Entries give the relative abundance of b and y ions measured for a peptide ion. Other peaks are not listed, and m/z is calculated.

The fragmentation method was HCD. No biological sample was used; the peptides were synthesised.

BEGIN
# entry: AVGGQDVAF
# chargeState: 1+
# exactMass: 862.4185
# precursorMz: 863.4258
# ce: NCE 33
 m/z (Th)    Height assignment
-----------------------------
  166.086       4.0      y(1)
  171.113      27.0      b(2)
  228.134      11.0      b(3)
  237.123       9.0      y(2)
  285.156      13.0      b(4)
  413.214      21.0      b(5)
  528.241     100.0      b(6)
  627.310      23.0      b(7)
  698.347       7.0      b(8)
END

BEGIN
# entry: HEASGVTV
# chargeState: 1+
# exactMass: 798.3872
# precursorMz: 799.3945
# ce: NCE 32
 m/z (Th)    Height assignment
-----------------------------
  219.134       7.0      y(2)
  267.109     100.0      b(2)
  318.202       1.0      y(3)
  338.146      34.0      b(3)
  425.178      21.0      b(4)
  482.199      27.0      b(5)
  533.293       6.0      y(6)
  581.268      89.0      b(6)
  662.336       2.0      y(7)
  682.315      23.0      b(7)
END

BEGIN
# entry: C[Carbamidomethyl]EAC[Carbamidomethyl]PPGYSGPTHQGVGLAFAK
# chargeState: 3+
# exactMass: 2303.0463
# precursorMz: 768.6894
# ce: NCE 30
 m/z (Th)    Height assignment
-----------------------------
  147.113       3.0      y(1)
  218.150       3.0      y(2)
  290.081      25.0      b(2)
  361.118      33.0      b(3)
  365.218       3.0      y(3)
  436.255       3.0      y(4)
  521.148      10.0      b(4)
  606.361       3.0      y(6)
  641.849       2.0   y(13)^2
  685.365       3.0   y(14)^2
  762.451       3.0      y(8)
  795.407       5.0   y(16)^2
  843.934      20.0   y(17)^2
  890.509       2.0      y(9)
  892.460     100.0   y(18)^2
  972.475       8.0   y(19)^2
 1007.994       5.0   y(20)^2
 1282.690       2.0     y(13)
 1369.722       2.0     y(14)
END

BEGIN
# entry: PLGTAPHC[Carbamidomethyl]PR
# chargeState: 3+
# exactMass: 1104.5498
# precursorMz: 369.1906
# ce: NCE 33
 m/z (Th)    Height assignment
-----------------------------
  175.119      77.0      y(1)
  211.144      10.0      b(2)
  268.166       4.0      b(3)
  272.172      34.0      y(2)
  285.134      48.0    y(4)^2
  333.661      74.0    y(5)^2
  369.179      25.0    y(6)^2
  432.202      50.0      y(3)
  440.250       7.0      b(5)
  448.214      10.0    y(8)^2
  569.261      46.0      y(4)
  666.314     100.0      y(5)
  737.351      17.0      y(6)
  838.399       7.0      y(7)
  895.420       7.0      y(8)
END

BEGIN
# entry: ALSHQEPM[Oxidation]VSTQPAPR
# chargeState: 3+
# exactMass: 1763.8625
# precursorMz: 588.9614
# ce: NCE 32
 m/z (Th)    Height assignment
-----------------------------
  175.119       3.0      y(1)
  185.128       6.0      b(2)
  220.634       9.0    y(4)^2
  272.172       9.0      y(2)
  333.664       1.0    b(6)^2
  343.209       4.0      y(3)
  382.190      27.0    b(7)^2
  409.219       3.0      b(4)
  440.262     100.0      y(4)
  455.708      39.0    b(8)^2
  505.242      10.0    b(9)^2
  537.278       7.0      b(5)
  548.758       7.0   b(10)^2
  550.282       9.0   y(10)^2
  568.320      16.0      y(5)
  666.321      34.0      b(6)
  669.368      39.0      y(6)
  756.400      41.0      y(7)
  763.373       3.0      b(7)
  790.878       1.0   y(14)^2
  847.420       2.0   y(15)^2
  855.468      17.0      y(8)
  910.409      26.0      b(8)
 1002.504       1.0      y(9)
 1009.477       9.0      b(9)
 1096.509       1.0     b(10)
END

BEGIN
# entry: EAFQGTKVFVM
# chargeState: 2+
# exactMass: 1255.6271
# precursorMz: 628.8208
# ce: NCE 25
 m/z (Th)    Height assignment
-----------------------------
  150.058      83.0      y(1)
  201.087      32.0      b(2)
  249.127      74.0      y(2)
  348.155      11.0      b(3)
  396.195      11.0      y(3)
  431.227      10.0    b(8)^2
  455.247       8.0    y(8)^2
  476.214      11.0      b(4)
  504.761      16.0    b(9)^2
  528.781      29.0    y(9)^2
  554.295       7.0   b(10)^2
  623.359      16.0      y(5)
  634.283      17.0      b(6)
  724.406      16.0      y(6)
  762.378       8.0      b(7)
  781.428      86.0      y(7)
  861.446      47.0      b(8)
  909.486      33.0      y(8)
 1008.515     100.0      b(9)
 1056.555      18.0      y(9)
 1107.583      45.0     b(10)
END

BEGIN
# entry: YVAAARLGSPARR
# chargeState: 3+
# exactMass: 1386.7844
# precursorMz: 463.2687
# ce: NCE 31
 m/z (Th)    Height assignment
-----------------------------
  175.119      15.0      y(1)
  250.159       2.0    y(4)^2
  263.139      11.0      b(2)
  334.176       2.0      b(3)
  492.297       2.0    y(9)^2
  499.310       1.0      y(4)
  527.815      11.0   y(10)^2
  563.334     100.0   y(11)^2
  607.344       2.0   b(12)^2
  612.868      22.0   y(12)^2
END

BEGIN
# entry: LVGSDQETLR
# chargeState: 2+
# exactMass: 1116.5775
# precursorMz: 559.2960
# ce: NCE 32
 m/z (Th)    Height assignment
-----------------------------
  175.119       3.0      y(1)
  213.160      18.0      b(2)
  270.181       2.0      b(3)
  288.203       1.0      y(2)
  389.251       4.0      y(3)
  502.754       4.0    y(9)^2
  518.293       4.0      y(4)
  646.352      11.0      y(5)
  761.379       6.0      y(6)
  848.411       7.0      y(7)
  905.432     100.0      y(8)
 1004.501       7.0      y(9)
END